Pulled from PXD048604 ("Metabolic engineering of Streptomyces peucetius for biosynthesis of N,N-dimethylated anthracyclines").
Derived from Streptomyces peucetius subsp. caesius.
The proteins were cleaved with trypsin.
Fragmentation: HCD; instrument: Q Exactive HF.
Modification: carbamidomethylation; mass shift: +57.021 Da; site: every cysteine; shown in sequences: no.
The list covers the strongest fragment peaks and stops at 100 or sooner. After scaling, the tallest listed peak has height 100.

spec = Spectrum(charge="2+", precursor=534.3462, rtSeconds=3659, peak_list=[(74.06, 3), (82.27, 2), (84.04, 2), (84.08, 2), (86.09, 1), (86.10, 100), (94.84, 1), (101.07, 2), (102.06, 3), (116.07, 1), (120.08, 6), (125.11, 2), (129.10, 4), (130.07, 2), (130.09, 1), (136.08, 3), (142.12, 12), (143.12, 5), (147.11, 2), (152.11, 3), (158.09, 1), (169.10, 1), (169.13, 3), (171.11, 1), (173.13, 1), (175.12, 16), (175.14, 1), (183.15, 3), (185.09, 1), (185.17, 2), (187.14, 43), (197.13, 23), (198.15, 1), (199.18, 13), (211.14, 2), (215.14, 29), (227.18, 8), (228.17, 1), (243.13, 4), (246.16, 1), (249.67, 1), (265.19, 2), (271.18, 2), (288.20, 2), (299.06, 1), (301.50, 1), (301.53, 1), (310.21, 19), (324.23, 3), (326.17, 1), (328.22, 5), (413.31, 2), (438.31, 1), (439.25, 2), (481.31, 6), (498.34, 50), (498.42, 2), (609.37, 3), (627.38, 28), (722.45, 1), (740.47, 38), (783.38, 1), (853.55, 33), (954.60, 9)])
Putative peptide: ITLLEPLLR - 0.99
Modifications: none | Chemical formula: C50H90N12O13 | Theoretical neutral mass: 1066.6750 Da | Precursor error: +2.6 ppm | Intensity explained: 85% | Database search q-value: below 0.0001 | Taxon: Streptomyces peucetius
Fragment ions: T immonium = 74.06 | E-H2O immonium = 84.04 | L/I immonium = 86.10 | E immonium = 102.06 | y1-NH3 = 158.09 | y1 = 175.12 | internal PL-CO = 183.15 | a2 = 187.14 | b2-H2O = 197.13 | internal LL-CO = 199.18 | internal PL = 211.14 | b2 = 215.14 | internal LL = 227.18 | internal LE = 243.13 | y4²⁺ = 249.67 | y2-NH3 = 271.18 | y2 = 288.20 | b3-H2O = 310.21 | internal PLL = 324.23 | b3 = 328.22 | y4-NH3 = 481.31 | y4 = 498.34 | y5-H2O = 609.37 | y5 = 627.38 | y6 = 740.47 | y7 = 853.55 | y8 = 954.60